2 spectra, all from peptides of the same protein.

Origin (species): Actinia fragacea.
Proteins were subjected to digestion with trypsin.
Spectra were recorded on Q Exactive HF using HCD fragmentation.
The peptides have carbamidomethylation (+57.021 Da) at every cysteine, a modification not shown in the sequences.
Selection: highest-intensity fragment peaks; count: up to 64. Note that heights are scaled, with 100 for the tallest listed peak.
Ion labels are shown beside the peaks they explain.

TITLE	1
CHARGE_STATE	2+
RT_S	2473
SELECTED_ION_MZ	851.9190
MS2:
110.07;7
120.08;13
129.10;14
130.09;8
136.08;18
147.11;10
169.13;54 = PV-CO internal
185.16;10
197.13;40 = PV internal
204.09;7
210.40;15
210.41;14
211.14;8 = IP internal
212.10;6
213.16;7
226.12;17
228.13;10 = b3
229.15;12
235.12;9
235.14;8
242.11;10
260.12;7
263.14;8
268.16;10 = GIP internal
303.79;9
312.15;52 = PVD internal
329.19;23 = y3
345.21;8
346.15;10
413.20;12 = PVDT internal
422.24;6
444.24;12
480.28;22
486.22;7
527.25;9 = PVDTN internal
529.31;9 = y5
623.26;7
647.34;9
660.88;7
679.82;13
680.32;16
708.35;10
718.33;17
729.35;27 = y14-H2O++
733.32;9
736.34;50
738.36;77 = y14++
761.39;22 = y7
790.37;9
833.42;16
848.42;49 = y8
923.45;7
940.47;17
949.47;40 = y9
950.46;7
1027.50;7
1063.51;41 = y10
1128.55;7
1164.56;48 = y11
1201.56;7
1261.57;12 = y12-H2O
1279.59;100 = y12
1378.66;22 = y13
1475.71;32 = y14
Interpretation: GGIPVDTNTSTMTVGPR (confidence 99%)

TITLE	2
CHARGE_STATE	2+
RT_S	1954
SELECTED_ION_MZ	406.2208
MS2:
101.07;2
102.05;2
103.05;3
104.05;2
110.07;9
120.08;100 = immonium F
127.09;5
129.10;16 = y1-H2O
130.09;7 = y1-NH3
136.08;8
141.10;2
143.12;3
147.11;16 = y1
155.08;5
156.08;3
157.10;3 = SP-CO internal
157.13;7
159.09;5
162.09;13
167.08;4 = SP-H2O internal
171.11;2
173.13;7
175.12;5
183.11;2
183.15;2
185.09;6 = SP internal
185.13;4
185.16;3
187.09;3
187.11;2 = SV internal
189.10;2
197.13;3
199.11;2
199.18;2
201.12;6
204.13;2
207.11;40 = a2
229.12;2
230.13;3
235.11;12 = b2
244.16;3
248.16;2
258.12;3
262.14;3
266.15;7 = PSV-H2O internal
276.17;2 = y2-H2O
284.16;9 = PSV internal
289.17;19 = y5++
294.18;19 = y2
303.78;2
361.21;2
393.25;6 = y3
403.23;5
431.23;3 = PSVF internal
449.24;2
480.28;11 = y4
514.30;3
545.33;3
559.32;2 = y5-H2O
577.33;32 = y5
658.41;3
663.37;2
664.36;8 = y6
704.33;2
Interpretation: FSPSVFK (confidence 99%)

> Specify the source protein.
Catalase (LOC116300772, A0A6P8IFP3, Actinia tenebrosa).

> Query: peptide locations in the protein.
GGIPVDTNTSTMTVGPR (28-44), FSPSVFK (414-420).

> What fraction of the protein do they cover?
Of the 509 residues in the protein, the peptides cover 24, or 5%.